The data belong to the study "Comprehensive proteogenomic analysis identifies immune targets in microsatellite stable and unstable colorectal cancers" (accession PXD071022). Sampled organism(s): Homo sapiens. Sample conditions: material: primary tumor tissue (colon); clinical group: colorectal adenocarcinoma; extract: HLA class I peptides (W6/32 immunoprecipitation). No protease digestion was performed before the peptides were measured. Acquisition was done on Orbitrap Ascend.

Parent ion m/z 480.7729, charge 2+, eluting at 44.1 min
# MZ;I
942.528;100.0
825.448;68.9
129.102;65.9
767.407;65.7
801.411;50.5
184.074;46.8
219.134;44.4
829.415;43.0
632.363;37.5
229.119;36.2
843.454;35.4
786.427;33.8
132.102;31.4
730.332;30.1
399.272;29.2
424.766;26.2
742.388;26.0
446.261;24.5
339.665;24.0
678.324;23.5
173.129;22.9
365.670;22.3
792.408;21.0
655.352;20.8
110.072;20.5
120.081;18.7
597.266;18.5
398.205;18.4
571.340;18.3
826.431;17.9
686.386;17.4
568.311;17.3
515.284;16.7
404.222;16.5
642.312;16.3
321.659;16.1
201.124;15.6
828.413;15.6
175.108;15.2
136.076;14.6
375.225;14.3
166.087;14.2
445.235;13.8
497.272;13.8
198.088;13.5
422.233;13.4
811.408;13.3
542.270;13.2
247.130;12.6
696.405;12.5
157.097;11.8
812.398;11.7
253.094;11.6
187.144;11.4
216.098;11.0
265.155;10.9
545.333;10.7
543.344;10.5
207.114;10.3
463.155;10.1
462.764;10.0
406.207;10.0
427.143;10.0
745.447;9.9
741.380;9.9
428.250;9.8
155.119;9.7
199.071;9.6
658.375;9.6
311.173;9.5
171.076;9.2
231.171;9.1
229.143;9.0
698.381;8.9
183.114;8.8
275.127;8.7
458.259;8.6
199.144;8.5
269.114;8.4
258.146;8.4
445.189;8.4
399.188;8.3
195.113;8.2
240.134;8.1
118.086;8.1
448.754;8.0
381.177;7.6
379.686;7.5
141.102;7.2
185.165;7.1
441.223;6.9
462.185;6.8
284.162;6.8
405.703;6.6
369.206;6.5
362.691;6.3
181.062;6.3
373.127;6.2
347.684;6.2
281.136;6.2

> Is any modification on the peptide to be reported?
Negative.

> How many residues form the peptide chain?
Residue count: 9.

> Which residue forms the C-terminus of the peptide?
Valine, written V.

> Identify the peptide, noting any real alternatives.
QSISVAKEV (almost certain, 99%)

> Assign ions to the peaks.
118.086 -> y1, 198.088 -> b2-18, 199.071 -> b2-17, 216.098 -> b2, 229.119 -> y2-18, 240.134 -> int. SVA-18, 247.130 -> y2, 258.146 -> int. SVA, 311.173 -> b3-18, 375.225 -> y3, 398.205 -> b4-18, 399.188 -> b4-17, 422.233 -> b8(2+), 428.250 -> y4-18, 446.261 -> y4, 497.272 -> b5-18, 515.284 -> b5, 545.333 -> y5, 568.311 -> b6-18, 632.363 -> y6, 696.405 -> b7-18, 745.447 -> y7, 825.448 -> b8-18, 826.431 -> b8-17, 843.454 -> b8

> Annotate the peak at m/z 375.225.
The ion y3 gives the peak at m/z 375.225; it corresponds to the last 3 residues (KEV), charge 1+.

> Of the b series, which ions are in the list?
b2, b5 and b8.